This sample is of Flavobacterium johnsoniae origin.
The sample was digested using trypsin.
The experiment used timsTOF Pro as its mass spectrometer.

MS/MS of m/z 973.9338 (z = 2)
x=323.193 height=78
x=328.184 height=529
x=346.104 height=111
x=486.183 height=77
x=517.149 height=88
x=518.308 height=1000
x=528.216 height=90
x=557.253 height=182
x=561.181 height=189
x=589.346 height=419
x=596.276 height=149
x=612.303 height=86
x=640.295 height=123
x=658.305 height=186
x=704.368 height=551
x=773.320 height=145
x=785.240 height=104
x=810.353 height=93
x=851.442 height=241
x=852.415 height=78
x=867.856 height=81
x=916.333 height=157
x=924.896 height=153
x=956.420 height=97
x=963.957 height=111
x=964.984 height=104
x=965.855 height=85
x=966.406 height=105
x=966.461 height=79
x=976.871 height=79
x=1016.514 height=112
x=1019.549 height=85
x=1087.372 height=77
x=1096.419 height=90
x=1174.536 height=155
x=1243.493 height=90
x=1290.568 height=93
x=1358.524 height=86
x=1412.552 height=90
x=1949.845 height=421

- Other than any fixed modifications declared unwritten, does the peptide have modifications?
  Yes, report carbamidomethylation on C8.

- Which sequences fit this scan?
  VIDNDTDC(cam)YFDAPVFR
Match probability: 99%

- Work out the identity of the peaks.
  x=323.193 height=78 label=none
x=328.184 height=529 label=b3
x=346.104 height=111 label=none
x=486.183 height=77 label=none
x=517.149 height=88 label=none
x=518.308 height=1000 label=y4
x=528.216 height=90 label=none
x=557.253 height=182 label=b5
x=561.181 height=189 label=none
x=589.346 height=419 label=y5
x=596.276 height=149 label=none
x=612.303 height=86 label=none
x=640.295 height=123 label=b6-H2O
x=658.305 height=186 label=b6
x=704.368 height=551 label=y6
x=773.320 height=145 label=b7
x=785.240 height=104 label=none
x=810.353 height=93 label=y13 2+
x=851.442 height=241 label=y7
x=852.415 height=78 label=none
x=867.856 height=81 label=y14 2+
x=916.333 height=157 label=b8-NH3
x=924.896 height=153 label=none
x=956.420 height=97 label=none
x=963.957 height=111 label=none
x=964.984 height=104 label=none
x=965.855 height=85 label=none
x=966.406 height=105 label=none
x=966.461 height=79 label=none
x=976.871 height=79 label=none
x=1016.514 height=112 label=none
x=1019.549 height=85 label=none
x=1087.372 height=77 label=none
x=1096.419 height=90 label=b9
x=1174.536 height=155 label=y9
x=1243.493 height=90 label=b10
x=1290.568 height=93 label=none
x=1358.524 height=86 label=b11
x=1412.552 height=90 label=b12-NH3
x=1949.845 height=421 label=none

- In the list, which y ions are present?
  y4, y5, y6, y7, y9, y13 and y14.

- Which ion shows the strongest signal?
  m/z 518.308 is assigned as y4, that is, the last 4 residues (PVFR), charge 1+.